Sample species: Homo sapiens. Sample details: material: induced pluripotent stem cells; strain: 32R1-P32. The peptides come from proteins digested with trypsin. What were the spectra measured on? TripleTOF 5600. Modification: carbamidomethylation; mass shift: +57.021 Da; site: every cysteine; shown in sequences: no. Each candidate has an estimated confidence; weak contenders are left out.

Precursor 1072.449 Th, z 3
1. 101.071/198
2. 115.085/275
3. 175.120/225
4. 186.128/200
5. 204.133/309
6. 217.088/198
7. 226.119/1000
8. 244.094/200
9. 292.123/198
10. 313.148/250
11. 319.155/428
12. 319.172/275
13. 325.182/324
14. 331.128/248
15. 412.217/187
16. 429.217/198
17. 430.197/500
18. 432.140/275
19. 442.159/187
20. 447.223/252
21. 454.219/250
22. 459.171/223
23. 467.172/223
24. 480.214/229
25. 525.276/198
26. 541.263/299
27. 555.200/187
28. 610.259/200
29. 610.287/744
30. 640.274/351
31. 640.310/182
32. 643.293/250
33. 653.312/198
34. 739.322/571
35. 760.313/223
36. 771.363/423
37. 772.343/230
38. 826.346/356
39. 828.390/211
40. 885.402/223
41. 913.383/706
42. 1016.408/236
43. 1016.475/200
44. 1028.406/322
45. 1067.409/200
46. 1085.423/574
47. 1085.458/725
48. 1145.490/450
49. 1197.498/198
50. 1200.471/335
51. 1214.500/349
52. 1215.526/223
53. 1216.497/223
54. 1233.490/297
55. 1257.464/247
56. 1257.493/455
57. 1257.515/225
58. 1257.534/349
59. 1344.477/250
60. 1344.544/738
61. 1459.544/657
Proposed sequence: LAQDSQQGGMESPQVEADSGDGDSSEYQDGK
Conf.: high
Competing matches: none close
Intensity explained: 54%
Backbone bonds with an ion: 17 of 30
From protein: DNA (cytosine-5)-methyltransferase 3B (DNMT3B, Q9UBC3)
Precursor neutral mass: 3214.325 Da
Order not shown by the fragments: L1-Q6, M10-E11, S12-A17, Q28-D29, G30-K31
Labelled peaks: y2 at 204.133 | y4 at 447.223 | y5 at 610.287 | y6 at 739.322 | y7 at 826.346 | y8 at 913.383 | y9 at 1028.406 | y10 at 1085.423 | y11 at 1200.471 | y12 at 1257.493 | y13 at 1344.544 | y14 at 1459.544 | b6 at 643.293 | b7 at 771.363 | b8 at 828.390 | b9 at 885.402 | b11 at 1145.490 | y4-H2O at 429.217 | y4-NH3 at 430.197 | y10-H2O at 1067.409 | b12-H2O at 1214.500 | int. PQ at 226.119 | int. QD at 244.094 | int. SPQ at 313.148 | int. SPQV at 412.217 | immonium Q at 101.071